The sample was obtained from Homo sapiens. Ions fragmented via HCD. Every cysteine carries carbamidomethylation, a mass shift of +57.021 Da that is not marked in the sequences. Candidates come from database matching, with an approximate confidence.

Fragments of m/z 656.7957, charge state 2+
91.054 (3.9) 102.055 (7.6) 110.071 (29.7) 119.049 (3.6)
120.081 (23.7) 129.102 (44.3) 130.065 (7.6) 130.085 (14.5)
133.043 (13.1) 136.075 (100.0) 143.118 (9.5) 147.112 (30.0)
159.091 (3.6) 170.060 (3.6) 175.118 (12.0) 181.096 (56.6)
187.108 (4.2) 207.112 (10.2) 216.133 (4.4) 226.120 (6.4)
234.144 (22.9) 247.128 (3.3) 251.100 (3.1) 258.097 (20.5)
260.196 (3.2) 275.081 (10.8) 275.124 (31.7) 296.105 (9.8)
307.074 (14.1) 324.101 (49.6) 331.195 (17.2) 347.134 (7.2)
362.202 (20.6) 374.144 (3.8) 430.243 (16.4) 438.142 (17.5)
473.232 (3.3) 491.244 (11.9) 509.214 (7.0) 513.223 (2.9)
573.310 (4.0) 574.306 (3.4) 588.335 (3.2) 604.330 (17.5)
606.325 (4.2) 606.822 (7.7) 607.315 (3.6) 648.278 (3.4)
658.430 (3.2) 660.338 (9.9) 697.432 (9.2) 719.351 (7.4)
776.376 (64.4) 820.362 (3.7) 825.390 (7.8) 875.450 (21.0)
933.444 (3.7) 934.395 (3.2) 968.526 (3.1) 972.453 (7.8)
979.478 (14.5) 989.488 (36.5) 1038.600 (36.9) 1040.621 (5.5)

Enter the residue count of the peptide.
The peptide is 12 residues long.

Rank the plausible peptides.
- YCNVGDIEGASK (99%)

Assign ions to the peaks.
ion	m/z
immonium E	102.06
y1-H2O	129.10
y1-NH3	130.09
immonium C(cam)	133.04
immonium Y	136.08
y1	147.11
y2-H2O	216.13
y2	234.14
int. CN	275.08
a2	296.11
b2	324.10
y4	362.20
b3	438.14
y5-H2O	473.23
y5	491.24
y6	604.33
p-NH3²⁺	648.28
y7	719.35
y8	776.38
y9	875.45
y10-NH3	972.45
y10	989.49

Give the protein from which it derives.
Leucine-rich PPR motif-containing protein, mitochondrial (LRPPRC, P42704), residues 207 to 218.

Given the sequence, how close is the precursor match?
Taking 656.7955 as the calculated m/z, the error equals +0.3 ppm.

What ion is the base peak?
The peak at m/z 136.075 comes from immonium Y, that is, the immonium ion of tyrosine.

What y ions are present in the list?
y1, y2, y4, y5, y6, y7, y8, y9 and y10.